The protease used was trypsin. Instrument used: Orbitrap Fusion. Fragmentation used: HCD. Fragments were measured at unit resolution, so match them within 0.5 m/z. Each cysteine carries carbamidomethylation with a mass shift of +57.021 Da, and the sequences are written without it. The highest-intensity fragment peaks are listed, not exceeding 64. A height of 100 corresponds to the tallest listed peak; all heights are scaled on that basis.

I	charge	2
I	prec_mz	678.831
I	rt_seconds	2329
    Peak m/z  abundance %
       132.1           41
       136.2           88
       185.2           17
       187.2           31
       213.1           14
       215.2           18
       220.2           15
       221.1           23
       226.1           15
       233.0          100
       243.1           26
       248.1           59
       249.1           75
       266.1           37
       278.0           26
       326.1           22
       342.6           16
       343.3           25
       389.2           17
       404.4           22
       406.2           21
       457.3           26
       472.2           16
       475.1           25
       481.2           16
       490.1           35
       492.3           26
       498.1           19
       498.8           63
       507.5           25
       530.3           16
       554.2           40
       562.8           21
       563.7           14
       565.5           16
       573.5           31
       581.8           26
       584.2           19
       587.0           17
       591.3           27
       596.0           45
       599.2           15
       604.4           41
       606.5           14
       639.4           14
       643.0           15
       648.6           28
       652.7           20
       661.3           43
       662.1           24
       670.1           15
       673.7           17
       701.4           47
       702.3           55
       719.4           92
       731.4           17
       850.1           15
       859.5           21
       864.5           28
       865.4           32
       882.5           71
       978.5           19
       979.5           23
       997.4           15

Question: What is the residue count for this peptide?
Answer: Number of residues: 12.

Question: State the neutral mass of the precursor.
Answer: 1355.647 Da. Working: subtract the proton mass 1.00728 from the m/z, then multiply by 2.

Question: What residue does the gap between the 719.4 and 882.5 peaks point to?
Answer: Subtraction gives 163.1, which matches the residue mass of tyrosine (Y) (163.1).

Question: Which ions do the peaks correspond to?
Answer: y1 (132.1); y2 (233.0); y8 (865.4); b2 (266.1); b4 (492.3); b5 (591.3); b7 (719.4); b8 (882.5); b9 2+ (498.8); y2-H2O (215.2); y3-H2O (343.3); y4-H2O (457.3); b2-H2O (248.1); b2-NH3 (249.1); b7-H2O (701.4); b8-H2O (864.5); b9-H2O (978.5); b9-NH3 (979.5); y4 or b4-NH3 (475.1); prec-H2O 2+ (670.1); imm(Y) (136.2)

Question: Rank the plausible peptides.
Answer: QHPEVGAYNQTI (confidence 99%)

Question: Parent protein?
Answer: Phosphomannomutase/phosphoglucomutase (KEC54_23145, A0AAX3WEF5), residues 496 to 507; it is shared, with other genes numbering 2.